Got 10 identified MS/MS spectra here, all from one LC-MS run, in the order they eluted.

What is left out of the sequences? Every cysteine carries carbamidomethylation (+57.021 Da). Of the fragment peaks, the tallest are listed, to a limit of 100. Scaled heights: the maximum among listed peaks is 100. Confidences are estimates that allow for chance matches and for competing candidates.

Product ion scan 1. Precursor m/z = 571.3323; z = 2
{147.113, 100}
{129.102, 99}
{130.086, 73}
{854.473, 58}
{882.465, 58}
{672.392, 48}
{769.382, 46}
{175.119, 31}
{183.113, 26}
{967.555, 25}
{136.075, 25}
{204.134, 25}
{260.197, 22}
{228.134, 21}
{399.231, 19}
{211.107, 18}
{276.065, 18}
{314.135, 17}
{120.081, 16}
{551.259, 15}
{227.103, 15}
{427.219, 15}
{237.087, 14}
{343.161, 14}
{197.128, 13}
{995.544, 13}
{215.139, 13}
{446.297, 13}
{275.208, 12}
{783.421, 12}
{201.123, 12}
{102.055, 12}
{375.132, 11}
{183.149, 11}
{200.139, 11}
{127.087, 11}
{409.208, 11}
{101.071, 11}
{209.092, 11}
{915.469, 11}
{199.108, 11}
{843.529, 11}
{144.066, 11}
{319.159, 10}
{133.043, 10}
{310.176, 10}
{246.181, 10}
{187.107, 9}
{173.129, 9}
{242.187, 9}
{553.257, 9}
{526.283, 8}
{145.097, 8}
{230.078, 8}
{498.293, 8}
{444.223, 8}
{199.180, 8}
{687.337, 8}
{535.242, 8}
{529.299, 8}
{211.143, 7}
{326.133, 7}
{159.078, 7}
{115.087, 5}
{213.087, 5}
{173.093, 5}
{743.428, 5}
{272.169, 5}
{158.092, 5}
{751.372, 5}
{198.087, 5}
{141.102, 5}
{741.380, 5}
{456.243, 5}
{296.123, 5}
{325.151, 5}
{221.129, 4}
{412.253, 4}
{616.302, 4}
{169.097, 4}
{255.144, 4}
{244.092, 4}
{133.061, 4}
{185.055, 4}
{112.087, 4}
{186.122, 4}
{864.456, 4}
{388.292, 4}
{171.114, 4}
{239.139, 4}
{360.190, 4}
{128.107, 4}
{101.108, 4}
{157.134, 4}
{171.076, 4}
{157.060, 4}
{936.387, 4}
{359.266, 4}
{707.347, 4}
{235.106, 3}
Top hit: ELRPESGLLK
Assignment confidence: very likely, 90%
Bonds covered: 4 of 9; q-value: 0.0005; Stretches of unproven order: E1-R3, P4-G7
Peak labels: 101.108 Imm-K, 102.055 a1+, 112.087 Imm-R-NH3, 129.102 y1-H2O+, 130.086 y1-NH3+, 147.113 y1+, 215.139 a2+, 242.187 y2-H2O+, 260.197 y2+, 296.123 int PES-H2O, 314.135 int PES, 399.231 b3+, 498.293 y9-NH3++, 743.428 y7+, 751.372 b7-H2O+, 769.382 b7+, 854.473 a8+, 864.456 b8-H2O+, 882.465 b8+, 967.555 a9+, 995.544 b9+
Likely co-fragmented peptide: LNDQPESLVK/2 at m/z 571.81, with 228.134 b2+, 246.181 y2+, 343.161 b3+, 359.266 y3+, 446.297 y4+, 672.392 y6+

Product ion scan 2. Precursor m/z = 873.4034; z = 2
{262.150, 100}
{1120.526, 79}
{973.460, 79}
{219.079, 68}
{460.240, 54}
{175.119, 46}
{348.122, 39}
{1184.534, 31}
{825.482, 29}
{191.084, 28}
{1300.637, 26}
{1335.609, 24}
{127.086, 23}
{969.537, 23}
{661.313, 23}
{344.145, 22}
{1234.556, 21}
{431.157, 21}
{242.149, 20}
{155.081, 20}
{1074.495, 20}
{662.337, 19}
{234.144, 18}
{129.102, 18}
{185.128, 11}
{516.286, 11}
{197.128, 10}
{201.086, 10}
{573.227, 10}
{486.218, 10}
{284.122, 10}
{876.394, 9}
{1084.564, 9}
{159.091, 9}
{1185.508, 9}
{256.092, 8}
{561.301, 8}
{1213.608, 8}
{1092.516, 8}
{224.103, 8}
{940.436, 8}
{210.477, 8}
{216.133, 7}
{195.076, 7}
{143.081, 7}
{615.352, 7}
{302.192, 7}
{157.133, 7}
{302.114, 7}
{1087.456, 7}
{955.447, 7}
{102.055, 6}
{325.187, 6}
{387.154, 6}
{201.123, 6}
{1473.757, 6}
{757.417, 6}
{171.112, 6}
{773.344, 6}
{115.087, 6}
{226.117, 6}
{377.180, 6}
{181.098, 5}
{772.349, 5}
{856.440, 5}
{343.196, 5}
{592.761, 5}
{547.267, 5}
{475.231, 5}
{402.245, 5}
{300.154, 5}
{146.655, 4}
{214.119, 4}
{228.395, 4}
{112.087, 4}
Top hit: AAVEDWTPSQGGSPESK
Assignment confidence: near certain, 99%
Bonds covered: 9 of 16; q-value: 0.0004; Stretches of unproven order: E4-D5, P8-Q10, P14-E15, S16-K17
Peak labels: 102.055 Imm-E, 115.087 a2+, 129.102 y1-H2O+, 143.081 b2+, 159.091 Imm-W, 216.133 y2-H2O+, 234.144 y2+, 242.149 b3+, 300.154 int AVE, 344.145 int VED, 431.157 int EDW, 460.240 y4+, 486.218 b5+, 547.267 y5+, 661.313 y7+, 772.349 y8-NH3+, 773.344 b7+, 955.447 y10-H2O+, 973.460 y10+, 1074.495 y11+

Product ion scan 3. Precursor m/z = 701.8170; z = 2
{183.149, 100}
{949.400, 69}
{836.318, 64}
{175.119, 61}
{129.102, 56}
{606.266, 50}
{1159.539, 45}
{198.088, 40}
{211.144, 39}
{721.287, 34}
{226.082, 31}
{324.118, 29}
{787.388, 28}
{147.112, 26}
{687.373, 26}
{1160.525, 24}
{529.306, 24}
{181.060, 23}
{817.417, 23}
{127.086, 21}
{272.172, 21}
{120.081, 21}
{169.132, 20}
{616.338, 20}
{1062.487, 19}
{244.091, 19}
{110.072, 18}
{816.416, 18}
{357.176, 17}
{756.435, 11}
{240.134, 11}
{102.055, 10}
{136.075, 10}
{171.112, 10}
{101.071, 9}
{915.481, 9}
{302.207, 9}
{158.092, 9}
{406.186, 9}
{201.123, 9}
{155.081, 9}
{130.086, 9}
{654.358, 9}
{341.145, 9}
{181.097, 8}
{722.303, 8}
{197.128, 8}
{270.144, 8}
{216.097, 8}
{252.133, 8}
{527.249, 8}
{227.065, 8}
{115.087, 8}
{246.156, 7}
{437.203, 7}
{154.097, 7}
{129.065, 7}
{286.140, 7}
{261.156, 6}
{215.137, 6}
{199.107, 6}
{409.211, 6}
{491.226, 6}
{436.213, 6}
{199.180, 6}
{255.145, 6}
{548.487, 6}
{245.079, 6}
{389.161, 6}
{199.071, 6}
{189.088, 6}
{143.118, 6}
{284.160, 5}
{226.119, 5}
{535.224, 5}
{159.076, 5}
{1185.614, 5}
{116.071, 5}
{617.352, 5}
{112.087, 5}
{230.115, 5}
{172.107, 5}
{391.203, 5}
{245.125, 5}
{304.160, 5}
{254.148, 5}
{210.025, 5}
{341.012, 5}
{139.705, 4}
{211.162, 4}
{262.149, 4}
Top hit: QDPIIDDAECAR
Assignment confidence: near certain, 99%
Bonds covered: 10 of 11; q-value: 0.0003; Stretches of unproven order: Q1-D2
Peak labels: 101.071 a1+, 102.055 Imm-E, 112.087 Imm-R-NH3, 158.092 y1-NH3+, 175.119 y1+, 216.097 a2+, 226.082 b2-H2O+, 227.065 b2-NH3+, 244.091 b2+, 246.156 y2+, 324.118 b3-NH3+, 341.145 b3+, 389.161 y3-NH3+, 406.186 y3+, 436.213 b4-H2O+, 437.203 b4-NH3+, 535.224 y4+, 606.266 y5+, 721.287 y6+, 836.318 y7+, 949.400 y8+, 1062.487 y9+, 1159.539 y10+

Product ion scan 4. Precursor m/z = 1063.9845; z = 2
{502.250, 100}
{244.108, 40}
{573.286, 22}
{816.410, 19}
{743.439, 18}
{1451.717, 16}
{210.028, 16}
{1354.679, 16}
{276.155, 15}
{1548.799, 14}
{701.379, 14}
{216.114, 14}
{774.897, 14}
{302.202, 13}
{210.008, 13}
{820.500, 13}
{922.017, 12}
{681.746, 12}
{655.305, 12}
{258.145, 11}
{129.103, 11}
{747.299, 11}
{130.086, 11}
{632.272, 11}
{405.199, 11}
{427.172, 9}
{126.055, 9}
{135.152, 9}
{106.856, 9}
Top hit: GWSQAM[+15.9949]TYEQIDKAPEEK
Assignment confidence: very likely, 90%
Bonds covered: 7 of 17; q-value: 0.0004; Stretches of unproven order: G1-W2, S3-I11, E17-K18
Peak labels: 129.103 y1-H2O+, 130.086 y1-NH3+, 216.114 a2+, 244.108 b2+, 258.145 y2-H2O+, 276.155 y2+, 405.199 y3+, 502.250 y4+, 573.286 y5+, 701.379 y6+, 816.410 y7+

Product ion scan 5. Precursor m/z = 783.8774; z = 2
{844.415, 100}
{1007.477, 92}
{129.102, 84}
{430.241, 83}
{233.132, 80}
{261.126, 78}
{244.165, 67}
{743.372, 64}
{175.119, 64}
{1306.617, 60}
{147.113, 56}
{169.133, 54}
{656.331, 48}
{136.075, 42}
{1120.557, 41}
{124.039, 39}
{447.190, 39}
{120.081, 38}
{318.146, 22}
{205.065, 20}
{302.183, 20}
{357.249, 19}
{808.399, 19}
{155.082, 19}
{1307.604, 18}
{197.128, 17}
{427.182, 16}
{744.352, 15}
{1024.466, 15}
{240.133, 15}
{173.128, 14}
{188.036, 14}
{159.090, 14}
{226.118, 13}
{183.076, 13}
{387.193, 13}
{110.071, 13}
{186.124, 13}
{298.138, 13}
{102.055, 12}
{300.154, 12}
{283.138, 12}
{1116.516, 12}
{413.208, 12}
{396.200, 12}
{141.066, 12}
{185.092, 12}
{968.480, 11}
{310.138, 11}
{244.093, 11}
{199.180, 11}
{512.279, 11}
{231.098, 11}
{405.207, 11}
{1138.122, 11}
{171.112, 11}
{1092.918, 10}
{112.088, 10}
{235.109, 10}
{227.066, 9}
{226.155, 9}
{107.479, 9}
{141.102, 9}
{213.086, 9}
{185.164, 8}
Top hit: M[+15.9949]LGELYTSPEPASR
Assignment confidence: near certain, 99%
Bonds covered: 9 of 13; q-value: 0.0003; Stretches of unproven order: M1-L2, P9-E10, P11-S13
Peak labels: 102.055 Imm-E, 112.088 Imm-R-NH3, 136.075 Imm-Y, 171.112 int LG, 175.119 y1+, 185.092 int SP, 197.128 b2-CH4SO+, 233.132 a2+, 261.126 b2+, 298.138 int EPA, 300.154 int LGE, 318.146 b3+, 413.208 y4-NH3+, 430.241 y4+, 447.190 b4+, 656.331 y6+, 743.372 y7+, 844.415 y8+, 1007.477 y9+, 1120.557 y10+, 1306.617 y12+

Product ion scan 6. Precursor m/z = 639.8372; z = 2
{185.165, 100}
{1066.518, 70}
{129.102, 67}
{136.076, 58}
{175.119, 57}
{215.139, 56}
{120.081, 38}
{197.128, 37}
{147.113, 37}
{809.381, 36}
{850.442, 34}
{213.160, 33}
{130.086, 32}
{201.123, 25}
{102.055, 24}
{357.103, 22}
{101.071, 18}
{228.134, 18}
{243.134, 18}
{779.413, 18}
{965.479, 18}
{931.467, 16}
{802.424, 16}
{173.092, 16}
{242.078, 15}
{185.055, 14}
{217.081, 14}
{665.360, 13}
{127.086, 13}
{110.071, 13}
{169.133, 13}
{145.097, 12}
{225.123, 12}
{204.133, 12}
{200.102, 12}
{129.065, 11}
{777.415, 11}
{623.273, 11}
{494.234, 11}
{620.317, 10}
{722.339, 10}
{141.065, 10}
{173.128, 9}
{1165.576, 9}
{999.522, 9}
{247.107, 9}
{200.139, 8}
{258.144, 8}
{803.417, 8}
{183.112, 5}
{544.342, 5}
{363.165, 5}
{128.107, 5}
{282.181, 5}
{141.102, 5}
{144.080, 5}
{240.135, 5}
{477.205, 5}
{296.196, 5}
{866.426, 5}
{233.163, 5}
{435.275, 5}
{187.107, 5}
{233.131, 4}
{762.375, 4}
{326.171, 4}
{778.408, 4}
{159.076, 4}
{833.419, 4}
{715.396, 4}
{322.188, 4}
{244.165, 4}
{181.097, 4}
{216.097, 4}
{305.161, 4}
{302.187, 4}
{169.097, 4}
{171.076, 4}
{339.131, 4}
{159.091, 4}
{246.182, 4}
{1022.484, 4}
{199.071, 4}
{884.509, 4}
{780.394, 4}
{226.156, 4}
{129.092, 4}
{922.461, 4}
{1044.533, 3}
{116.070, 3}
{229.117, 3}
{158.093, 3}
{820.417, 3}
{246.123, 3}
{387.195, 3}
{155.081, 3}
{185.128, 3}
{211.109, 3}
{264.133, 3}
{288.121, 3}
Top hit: IVTDANTELFR
Assignment confidence: near certain, 99%
Bonds covered: 9 of 10; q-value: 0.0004; Stretches of unproven order: T7-E8
Peak labels: 102.055 Imm-E, 120.081 Imm-F, 158.093 y1-NH3+, 175.119 y1+, 185.165 a2+, 213.160 b2+, 288.121 int TDA, 296.196 b3-H2O+, 305.161 y2-NH3+, 322.188 y2+, 435.275 y3+, 665.360 y5+, 762.375 y6-NH3+, 779.413 y6+, 833.419 y7-NH3+, 850.442 y7+, 965.479 y8+, 1066.518 y9+, 1165.576 y10+

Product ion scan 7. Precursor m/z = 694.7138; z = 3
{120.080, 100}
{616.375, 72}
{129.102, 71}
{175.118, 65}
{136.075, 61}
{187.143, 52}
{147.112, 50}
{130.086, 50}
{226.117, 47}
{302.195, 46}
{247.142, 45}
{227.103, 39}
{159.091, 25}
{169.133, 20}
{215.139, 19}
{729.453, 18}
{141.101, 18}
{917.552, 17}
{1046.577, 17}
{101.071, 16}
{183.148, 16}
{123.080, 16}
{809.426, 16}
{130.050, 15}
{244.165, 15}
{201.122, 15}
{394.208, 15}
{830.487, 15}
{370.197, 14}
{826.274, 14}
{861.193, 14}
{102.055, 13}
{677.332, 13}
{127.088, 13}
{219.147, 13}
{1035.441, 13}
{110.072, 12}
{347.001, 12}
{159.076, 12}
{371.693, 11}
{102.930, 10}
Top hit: VFAPAPQPEVESTISVAALR
Assignment confidence: very likely, 90%
Bonds covered: 5 of 19; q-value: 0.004; Stretches of unproven order: V1-F2, A3-V10, E11-T13, S15-L19
Peak labels: 101.071 Imm-Q, 102.055 Imm-E, 120.080 Imm-F, 175.118 y1+, 219.147 a2+, 247.142 b2+, 394.208 int PAPQ, 616.375 y6+, 729.453 y7+, 1046.577 y10+

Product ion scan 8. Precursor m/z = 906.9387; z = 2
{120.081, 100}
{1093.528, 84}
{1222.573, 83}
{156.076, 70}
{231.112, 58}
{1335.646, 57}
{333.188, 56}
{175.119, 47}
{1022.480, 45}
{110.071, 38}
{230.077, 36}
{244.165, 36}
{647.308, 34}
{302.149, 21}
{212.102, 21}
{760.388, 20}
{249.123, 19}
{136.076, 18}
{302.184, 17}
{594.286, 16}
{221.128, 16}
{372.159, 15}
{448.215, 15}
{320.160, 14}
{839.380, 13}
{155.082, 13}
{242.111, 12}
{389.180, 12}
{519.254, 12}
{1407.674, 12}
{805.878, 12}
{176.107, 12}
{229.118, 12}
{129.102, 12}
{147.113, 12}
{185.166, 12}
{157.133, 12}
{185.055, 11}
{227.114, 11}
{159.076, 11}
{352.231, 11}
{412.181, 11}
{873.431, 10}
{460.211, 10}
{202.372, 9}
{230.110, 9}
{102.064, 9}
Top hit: FTASALEADFLQADSAR
Assignment confidence: near certain, 99%
Bonds covered: 12 of 16; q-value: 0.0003; Stretches of unproven order: F1-T2, S4-A5, D9-F10, S15-A16
Peak labels: 120.081 Imm-F, 159.076 int AS, 175.119 y1+, 221.128 a2+, 231.112 b2-H2O+, 249.123 b2+, 302.149 b3-H2O+, 320.160 b3+, 333.188 y3+, 389.180 b4-H2O+, 448.215 y4+, 460.211 b5-H2O+, 519.254 y5+, 647.308 y6+, 760.388 y7+, 1022.480 y9+, 1093.528 y10+, 1222.573 y11+, 1335.646 y12+

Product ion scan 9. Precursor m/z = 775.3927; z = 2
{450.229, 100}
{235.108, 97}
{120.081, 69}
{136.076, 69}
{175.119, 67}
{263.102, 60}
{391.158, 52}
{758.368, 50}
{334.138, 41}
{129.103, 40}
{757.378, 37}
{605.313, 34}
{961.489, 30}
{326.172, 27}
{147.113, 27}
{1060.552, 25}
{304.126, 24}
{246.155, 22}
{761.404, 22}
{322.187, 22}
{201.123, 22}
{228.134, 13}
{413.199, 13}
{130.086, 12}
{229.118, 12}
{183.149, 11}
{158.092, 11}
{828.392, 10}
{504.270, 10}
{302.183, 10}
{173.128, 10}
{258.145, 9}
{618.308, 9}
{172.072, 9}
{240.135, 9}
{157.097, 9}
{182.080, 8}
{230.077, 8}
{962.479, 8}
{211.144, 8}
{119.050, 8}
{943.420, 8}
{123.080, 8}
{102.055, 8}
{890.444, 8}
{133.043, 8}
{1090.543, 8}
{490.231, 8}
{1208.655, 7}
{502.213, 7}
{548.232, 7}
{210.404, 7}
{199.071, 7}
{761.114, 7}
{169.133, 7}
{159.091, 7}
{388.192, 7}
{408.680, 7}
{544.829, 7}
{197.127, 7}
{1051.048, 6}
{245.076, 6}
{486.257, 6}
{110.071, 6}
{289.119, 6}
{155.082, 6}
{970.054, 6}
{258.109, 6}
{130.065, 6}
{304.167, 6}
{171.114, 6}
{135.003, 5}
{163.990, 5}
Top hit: DFAGVVAEGVTDIEK
Assignment confidence: near certain, 99%
Bonds covered: 10 of 14; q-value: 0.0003; Stretches of unproven order: D1-F2, G9-V10, D12-E14
Peak labels: 102.055 Imm-E, 120.081 Imm-F, 129.103 y1-H2O+, 130.086 y1-NH3+, 147.113 y1+, 228.134 int AGV, 235.108 a2+, 258.109 int AEG, 258.145 y2-H2O+, 263.102 b2+, 334.138 b3+, 391.158 b4+, 486.257 y4-H2O+, 490.231 b5+, 504.270 y4+, 605.313 y5+, 761.404 y7+, 828.392 b9-H2O+, 890.444 y8+, 961.489 y9+, 1060.552 y10+

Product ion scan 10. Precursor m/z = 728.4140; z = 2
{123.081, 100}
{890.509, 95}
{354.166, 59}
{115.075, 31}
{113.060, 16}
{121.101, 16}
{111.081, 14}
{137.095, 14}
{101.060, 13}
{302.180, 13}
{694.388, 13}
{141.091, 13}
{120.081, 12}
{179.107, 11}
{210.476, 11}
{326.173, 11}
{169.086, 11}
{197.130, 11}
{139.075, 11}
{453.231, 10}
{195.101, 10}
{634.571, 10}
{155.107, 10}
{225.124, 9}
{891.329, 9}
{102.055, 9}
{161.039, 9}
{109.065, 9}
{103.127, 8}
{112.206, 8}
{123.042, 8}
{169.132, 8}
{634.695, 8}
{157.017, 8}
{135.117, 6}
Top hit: [-17.0265]-QLEVLPVFGITTR
Assignment confidence: very likely, 90%
Bonds covered: 5 of 12; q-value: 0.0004; Stretches of unproven order: Q1-L2, P6-V7, F8-R13
Peak labels: 102.055 Imm-E, 120.081 Imm-F, 197.130 a2+, 225.124 b2+, 326.173 a3+, 354.166 b3+, 453.231 b4+, 694.388 y6+, 890.509 y8+

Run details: This sample is of Phaeodactylum tricornutum origin. The protein sample was treated with trypsin for digestion. The spectra come from Q Exactive HF, and fragmentation was by HCD.